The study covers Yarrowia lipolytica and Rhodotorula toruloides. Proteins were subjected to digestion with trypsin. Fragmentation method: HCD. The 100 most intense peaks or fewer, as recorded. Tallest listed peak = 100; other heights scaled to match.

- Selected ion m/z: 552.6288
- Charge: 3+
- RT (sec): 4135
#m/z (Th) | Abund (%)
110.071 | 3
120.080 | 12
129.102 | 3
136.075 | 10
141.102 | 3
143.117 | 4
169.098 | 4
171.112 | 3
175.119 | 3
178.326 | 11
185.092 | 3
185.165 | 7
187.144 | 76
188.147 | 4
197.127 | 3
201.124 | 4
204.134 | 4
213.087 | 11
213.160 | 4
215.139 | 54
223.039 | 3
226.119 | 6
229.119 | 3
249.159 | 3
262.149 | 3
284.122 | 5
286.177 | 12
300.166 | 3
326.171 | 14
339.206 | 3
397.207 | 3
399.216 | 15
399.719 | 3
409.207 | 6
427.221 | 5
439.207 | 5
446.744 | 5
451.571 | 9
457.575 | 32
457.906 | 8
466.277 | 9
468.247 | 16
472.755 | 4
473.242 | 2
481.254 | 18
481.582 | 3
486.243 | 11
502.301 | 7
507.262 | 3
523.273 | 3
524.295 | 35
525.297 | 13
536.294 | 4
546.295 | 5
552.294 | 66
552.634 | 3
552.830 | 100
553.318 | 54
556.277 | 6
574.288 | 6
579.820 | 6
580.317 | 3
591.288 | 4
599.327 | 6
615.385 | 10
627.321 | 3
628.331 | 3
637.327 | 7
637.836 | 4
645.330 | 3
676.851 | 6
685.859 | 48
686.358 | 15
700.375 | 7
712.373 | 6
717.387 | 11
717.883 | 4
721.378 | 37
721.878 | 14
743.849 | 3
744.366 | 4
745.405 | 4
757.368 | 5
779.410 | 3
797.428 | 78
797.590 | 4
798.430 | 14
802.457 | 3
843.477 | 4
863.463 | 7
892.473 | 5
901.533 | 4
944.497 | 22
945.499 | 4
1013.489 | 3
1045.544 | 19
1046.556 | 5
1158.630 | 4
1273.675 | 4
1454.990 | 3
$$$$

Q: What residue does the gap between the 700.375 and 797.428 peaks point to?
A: A difference of 97.053 is observed; it matches proline (P), residue mass 97.053.

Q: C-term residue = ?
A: R, arginine.

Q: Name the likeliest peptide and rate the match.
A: TLAPDLTFPTLSHSR
Probability: 99%

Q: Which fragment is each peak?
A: 175.119 y1 +R, 262.149 y2 +S, 486.243 y4 +SH, 599.327 y5 +L, 300.166 y5^2, 700.375 y6 +T, 797.428 y7 +P, 944.497 y8 +F, 472.755 y8^2, 1045.544 y9 +T, 523.273 y9^2, 1158.630 y10 +L, 579.820 y10^2, 637.327 y11^2 +D, 685.859 y12^2 +P, 457.575 y12^3, 721.378 y13^2 +A, 481.254 y13^3, 215.139 b2 +TL, 286.177 b3 +A, 779.410 y7-H2O, 676.851 y12-H2O^2, 712.373 y13-H2O^2, 197.127 b2-H2O, 187.144 a2, 552.634 parent^3, 141.102 AP-CO internal, 169.098 AP internal, 185.092 PD-CO internal, 201.124 LS internal, 213.087 PD internal, 229.119 DL internal, 284.122 APD internal, 326.171 PDL internal, 397.207 LAPD internal, 427.221 PDLT internal, 574.288 PDLTF internal, 110.071 immonium H, 120.080 immonium F, 188.147 a2 13C, 457.906 y12^3 13C, 580.317 y10^2 13C, 686.358 y12^2 13C, 721.878 y13^2 13C, 798.430 y7 13C, 945.499 y8 13C, 1046.556 y9 13C